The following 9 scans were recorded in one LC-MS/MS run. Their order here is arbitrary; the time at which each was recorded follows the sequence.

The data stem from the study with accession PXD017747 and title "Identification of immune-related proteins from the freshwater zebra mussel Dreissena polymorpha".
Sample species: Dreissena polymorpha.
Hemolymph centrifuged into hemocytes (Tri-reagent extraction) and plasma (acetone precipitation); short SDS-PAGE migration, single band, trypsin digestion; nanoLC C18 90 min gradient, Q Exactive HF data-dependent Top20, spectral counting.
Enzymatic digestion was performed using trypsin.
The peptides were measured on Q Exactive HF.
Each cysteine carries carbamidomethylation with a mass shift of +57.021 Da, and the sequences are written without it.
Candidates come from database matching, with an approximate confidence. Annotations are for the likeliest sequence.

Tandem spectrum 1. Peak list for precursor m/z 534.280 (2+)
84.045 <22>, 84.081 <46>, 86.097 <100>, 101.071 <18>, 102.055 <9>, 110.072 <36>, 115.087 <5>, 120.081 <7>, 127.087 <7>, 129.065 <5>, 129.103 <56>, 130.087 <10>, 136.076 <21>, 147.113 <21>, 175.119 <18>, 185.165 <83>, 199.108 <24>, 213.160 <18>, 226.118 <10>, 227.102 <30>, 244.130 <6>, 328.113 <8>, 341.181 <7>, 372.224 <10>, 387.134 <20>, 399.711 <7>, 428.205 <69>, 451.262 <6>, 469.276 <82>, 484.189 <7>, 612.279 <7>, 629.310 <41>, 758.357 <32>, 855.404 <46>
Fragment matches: 147.11 y1; 372.22 y3; 469.28 y4; 629.31 y5; 758.36 y6; 855.40 y7; 428.21 y7++; 213.16 b2; 129.10 y1-H2O; 130.09 y1-NH3; 612.28 y5-NH3; 185.17 a2; 199.11 int PE-CO; 226.12 int PQ; 227.10 int PE; 387.13 int PEC; 484.19 int PECP; 84.05 immonium E-H2O; 84.08 immonium K-NH3; 86.10 immonium L/I; 101.07 immonium Q; 102.06 immonium E
Candidate sequences:
1. VLPECPPQK [99%]
RT: 27.6 min

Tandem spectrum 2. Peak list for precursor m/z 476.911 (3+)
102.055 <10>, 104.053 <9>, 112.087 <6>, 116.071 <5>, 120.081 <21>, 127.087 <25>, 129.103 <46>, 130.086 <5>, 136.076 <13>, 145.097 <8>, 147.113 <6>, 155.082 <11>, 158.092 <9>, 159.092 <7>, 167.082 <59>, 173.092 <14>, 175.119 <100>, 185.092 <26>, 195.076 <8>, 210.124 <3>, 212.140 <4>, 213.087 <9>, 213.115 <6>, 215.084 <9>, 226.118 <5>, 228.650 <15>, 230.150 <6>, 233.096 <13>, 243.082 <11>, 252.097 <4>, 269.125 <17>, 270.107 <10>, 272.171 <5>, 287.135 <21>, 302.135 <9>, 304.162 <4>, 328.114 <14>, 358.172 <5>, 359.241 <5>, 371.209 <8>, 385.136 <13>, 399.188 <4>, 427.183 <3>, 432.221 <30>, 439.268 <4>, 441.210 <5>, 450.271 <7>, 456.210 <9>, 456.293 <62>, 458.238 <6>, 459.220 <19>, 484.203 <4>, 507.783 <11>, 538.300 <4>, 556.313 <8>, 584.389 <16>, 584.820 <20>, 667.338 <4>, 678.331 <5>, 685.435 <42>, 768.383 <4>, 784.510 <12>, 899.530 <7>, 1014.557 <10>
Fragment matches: 175.12 y1; 359.24 y3; 456.29 y4; 228.65 y4++; 584.39 y5; 685.44 y6; 784.51 y7; 899.53 y8; 450.27 y8++; 1014.56 y9; 507.78 y9++; 556.31 y10++; 371.21 y10+++; 584.82 y11++; 158.09 y1-NH3; 439.27 y4-NH3; 243.08 b2-H2O; 102.06 a1; 233.10 a2; 127.09 int GP-CO; 155.08 int GP; 185.09 int PD-CO; 212.14 int TK-H2O; 213.09 int PD; 230.15 int TK; 270.11 int GPD; 328.11 int PDD; 385.14 int GPDD; 427.18 int PDDV; 104.05 immonium M; 112.09 immonium R-NH3
Candidate sequences:
1. EMGPDDVTKPAIR [99%]
RT: 37.6 min

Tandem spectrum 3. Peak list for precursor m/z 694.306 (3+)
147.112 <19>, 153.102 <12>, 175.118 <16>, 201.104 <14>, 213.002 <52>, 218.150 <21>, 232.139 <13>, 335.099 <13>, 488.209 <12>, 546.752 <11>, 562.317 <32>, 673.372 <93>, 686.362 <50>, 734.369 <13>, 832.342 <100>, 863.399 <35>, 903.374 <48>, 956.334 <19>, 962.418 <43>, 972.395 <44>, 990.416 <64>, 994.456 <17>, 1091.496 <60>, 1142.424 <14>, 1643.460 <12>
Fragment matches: 147.11 y1; 218.15 y2; 562.32 y5; 734.37 y7; 863.40 y8; 994.46 y9; 1091.50 y10; 488.21 b4; 832.34 b7; 903.37 b8; 990.42 b9; 972.40 b9-H2O; 962.42 a9
Candidate sequences:
1. (ac)-SSRDQTDASPMEGDKTDAK [99%]
RT: 21.4 min

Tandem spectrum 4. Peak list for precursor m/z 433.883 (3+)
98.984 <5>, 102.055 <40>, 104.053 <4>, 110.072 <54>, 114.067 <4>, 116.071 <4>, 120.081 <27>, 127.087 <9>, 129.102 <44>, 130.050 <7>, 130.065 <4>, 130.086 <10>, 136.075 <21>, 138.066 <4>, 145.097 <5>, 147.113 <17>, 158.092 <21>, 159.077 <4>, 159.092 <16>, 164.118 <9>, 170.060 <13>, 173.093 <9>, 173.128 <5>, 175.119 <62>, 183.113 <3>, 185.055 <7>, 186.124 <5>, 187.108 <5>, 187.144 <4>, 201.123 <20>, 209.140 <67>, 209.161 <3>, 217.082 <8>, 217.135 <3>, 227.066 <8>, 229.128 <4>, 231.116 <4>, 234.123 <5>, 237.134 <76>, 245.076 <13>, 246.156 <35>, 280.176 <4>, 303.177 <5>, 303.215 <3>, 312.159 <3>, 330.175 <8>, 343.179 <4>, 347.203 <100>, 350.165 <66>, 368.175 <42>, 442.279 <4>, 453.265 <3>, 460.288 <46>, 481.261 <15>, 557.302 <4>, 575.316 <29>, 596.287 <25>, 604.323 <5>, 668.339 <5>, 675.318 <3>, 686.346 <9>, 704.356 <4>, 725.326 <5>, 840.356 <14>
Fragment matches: 175.12 y1; 246.16 y2; 347.20 y3; 460.29 y4; 575.32 y5; 704.36 y6; 237.13 b2; 368.18 b3; 481.26 b4; 596.29 b5; 725.33 b6; 840.36 b7; 158.09 y1-NH3; 229.13 y2-NH3; 330.18 y3-NH3; 442.28 y4-H2O; 557.30 y5-H2O; 686.35 y6-H2O; 350.17 b3-H2O; 209.14 a2; 453.27 a4; 145.10 int TA-CO; 173.09 int TA; 217.08 int DE-CO; 227.07 int DE-H2O; 231.12 int VM; 245.08 int DE; 102.06 immonium E; 104.05 immonium M; 110.07 immonium H
Candidate sequences:
1. HVMIDEDLTAR [99%]
RT: 40.6 min

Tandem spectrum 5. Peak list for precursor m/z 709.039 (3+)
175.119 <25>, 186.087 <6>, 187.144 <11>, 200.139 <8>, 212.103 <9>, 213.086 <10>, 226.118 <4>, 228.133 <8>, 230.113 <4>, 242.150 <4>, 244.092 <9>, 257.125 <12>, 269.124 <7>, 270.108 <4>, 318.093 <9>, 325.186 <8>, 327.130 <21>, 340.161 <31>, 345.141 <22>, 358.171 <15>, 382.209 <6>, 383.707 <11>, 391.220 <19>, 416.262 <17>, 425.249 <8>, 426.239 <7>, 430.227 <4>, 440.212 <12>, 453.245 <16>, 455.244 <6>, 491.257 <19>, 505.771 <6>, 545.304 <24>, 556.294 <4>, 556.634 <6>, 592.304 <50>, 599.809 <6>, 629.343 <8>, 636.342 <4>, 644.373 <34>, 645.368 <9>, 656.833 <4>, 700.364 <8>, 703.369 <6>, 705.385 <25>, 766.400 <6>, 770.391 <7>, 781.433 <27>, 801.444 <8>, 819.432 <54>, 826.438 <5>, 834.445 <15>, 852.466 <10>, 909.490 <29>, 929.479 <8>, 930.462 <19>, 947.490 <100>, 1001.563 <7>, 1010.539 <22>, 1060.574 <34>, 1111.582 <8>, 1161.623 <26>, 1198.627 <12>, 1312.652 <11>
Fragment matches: 175.12 y1; 416.26 y3; 545.30 y4; 644.37 y5; 781.43 y6; 391.22 y6++; 852.47 y7; 909.49 y8; 455.24 y8++; 1010.54 y9; 505.77 y9++; 1111.58 y10; 556.29 y10++; 1198.63 y11; 599.81 y11++; 1312.65 y12; 656.83 y12++; 770.39 y14++; 834.45 y15++; 244.09 b3; 345.14 b4; 700.36 b7; 382.21 y6-H2O++; 327.13 b4-H2O; 440.21 b5-H2O; 703.37 p-NH3+++; 212.10 int TGA-H2O; 230.11 int TGA
Candidate sequences:
1. GGETIKNINSTTGAHVELQR [99%]
RT: 35.2 min

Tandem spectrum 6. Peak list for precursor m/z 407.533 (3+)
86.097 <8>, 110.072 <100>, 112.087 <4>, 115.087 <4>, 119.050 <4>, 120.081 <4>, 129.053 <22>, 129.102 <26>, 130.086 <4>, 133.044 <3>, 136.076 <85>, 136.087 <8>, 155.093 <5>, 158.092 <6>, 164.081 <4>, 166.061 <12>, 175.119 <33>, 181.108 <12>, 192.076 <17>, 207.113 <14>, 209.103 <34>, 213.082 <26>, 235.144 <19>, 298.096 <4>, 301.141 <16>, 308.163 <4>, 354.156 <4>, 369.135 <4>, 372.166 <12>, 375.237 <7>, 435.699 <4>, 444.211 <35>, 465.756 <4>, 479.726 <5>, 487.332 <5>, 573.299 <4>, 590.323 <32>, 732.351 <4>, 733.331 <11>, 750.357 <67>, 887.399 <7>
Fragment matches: 175.12 y1; 375.24 y3; 590.32 y5; 750.36 y6; 444.21 y7++; 479.73 y8++; 158.09 y1-NH3; 573.30 y5-NH3; 732.35 y6-H2O; 733.33 y6-NH3; 435.70 y7-NH3++; 235.14 a2; 181.11 int AH-CO; 209.10 int AH; 298.10 int HC; 369.14 int AHC; 372.17 int YAH; 110.07 immonium H; 112.09 immonium R-NH3; 133.04 immonium C(cam); 136.08 immonium Y
Candidate sequences:
1. VYAHCTNTVR [99%]
RT: 13.3 min

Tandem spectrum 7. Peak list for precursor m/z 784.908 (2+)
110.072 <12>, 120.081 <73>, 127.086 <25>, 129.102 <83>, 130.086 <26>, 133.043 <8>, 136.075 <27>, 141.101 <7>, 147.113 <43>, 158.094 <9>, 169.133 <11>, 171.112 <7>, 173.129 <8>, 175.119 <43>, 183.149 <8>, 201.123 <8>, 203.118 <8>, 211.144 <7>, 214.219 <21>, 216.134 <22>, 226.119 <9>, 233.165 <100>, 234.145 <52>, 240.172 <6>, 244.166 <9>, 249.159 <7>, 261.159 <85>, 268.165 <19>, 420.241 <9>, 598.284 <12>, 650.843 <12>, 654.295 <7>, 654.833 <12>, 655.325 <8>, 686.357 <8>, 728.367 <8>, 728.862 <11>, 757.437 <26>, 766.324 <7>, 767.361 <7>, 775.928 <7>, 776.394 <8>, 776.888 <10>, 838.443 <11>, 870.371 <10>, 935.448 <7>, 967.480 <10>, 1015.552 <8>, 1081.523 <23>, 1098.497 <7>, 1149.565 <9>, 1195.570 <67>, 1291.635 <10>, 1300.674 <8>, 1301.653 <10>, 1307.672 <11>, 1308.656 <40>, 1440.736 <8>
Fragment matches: 147.11 y1; 234.15 y2; 420.24 y4; 838.44 y7; 967.48 y8; 1081.52 y9; 1195.57 y10; 598.28 y10++; 1308.66 y11; 654.83 y11++; 728.37 y12++; 261.16 b2; 1149.57 b9; 129.10 y1-H2O; 130.09 y1-NH3; 216.13 y2-H2O; 1291.64 y11-NH3; 233.17 a2; 776.39 p-NH3++; 120.08 immonium F; 728.86 y12++ isotope
Candidate sequences:
1. LFINNEFRDSVSK [99%]
RT: 50.9 min

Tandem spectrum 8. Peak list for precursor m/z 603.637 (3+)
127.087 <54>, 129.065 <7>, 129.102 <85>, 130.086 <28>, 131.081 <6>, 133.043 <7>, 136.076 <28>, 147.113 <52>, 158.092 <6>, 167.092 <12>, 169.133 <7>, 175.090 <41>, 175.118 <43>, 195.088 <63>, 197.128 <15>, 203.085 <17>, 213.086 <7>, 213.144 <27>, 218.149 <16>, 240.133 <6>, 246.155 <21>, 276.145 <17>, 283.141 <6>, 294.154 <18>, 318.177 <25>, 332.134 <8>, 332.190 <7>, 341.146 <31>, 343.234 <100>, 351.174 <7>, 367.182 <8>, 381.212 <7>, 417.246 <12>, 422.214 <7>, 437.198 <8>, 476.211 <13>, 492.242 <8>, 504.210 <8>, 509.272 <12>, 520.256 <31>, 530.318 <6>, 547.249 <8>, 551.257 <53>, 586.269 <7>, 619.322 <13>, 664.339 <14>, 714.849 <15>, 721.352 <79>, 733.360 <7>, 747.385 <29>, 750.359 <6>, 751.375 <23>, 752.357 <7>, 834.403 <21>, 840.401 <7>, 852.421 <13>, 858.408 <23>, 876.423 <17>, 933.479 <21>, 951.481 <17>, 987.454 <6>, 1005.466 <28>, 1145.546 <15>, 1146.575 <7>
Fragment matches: 147.11 y1; 218.15 y2; 381.21 y3; 509.27 y4; 721.35 y6; 858.41 y7; 1145.55 y10; 195.09 b2; 294.15 b3; 351.17 b4; 422.21 b5; 551.26 b6; 664.34 b7; 751.38 b8; 852.42 b9; 951.48 b10; 714.85 b14++; 129.10 y1-H2O; 130.09 y1-NH3; 492.24 y4-NH3; 840.40 y7-H2O; 276.15 b3-H2O; 733.36 b8-H2O; 367.18 b8-H2O++; 834.40 b9-H2O; 933.48 b10-H2O; 167.09 a2; 129.07 int GA; 213.09 int PD; 341.15 int PDQ; 504.21 int PDQY; 136.08 immonium Y
Candidate sequences:
1. HGVGAEISTVHPDQYAK [99%]
RT: 33.2 min

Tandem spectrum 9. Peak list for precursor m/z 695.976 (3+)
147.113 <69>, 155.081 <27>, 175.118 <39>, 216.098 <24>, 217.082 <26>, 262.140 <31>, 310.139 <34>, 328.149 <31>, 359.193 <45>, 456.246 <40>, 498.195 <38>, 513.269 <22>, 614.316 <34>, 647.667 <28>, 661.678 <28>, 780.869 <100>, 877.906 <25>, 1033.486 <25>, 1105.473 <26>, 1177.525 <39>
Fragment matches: 147.11 y1; 262.14 y2; 359.19 y3; 456.25 y4; 513.27 y5; 614.32 y6; 780.87 y14++; 877.91 y16++; 217.08 b2; 498.20 b9-H2O++; 155.08 int GP; 310.14 int PPD
Candidate sequences:
1. TDDGHSEDRVCSITGPPDK [99%]
RT: 28.4 min